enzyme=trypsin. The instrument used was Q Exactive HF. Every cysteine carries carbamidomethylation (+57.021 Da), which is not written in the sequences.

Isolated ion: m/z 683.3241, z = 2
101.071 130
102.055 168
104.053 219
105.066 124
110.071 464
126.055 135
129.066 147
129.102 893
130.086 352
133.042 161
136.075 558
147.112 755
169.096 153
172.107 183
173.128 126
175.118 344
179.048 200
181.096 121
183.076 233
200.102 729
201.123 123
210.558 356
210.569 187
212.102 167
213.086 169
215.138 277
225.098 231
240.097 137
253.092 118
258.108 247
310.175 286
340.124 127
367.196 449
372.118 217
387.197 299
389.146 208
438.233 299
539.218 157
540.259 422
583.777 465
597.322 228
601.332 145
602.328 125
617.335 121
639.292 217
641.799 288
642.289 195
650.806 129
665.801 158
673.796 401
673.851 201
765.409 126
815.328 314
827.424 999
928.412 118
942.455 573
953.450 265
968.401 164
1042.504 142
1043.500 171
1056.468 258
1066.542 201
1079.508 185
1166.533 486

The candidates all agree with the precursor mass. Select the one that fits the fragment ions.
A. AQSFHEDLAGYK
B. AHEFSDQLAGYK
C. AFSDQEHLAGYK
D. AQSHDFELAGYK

The peptide is AQSHDFELAGYK (D).

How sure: secure
Matched peaks: y7 827.424 | y1-H2O 129.102 | y1 147.112 | b2 200.102 | y8 942.455 | immonium Y 136.075 | y10 1166.533 | y10(2+) 583.777 | immonium H 110.071 | y3 367.196 | y9(2+) 540.259 | y1-NH3 130.086 | b7 815.328 | y4 438.233 | y2 310.175 | b10 1056.468 | b2-NH3 183.076 | internal SH 225.098 | y11-NH3(2+) 639.292 | y9 1079.508 | a2 172.107 | immonium E 102.055 | b5 539.218 | internal AG 129.066 | immonium Q 101.071 | internal SHD 340.124 | internal HD 253.092 | b8 928.412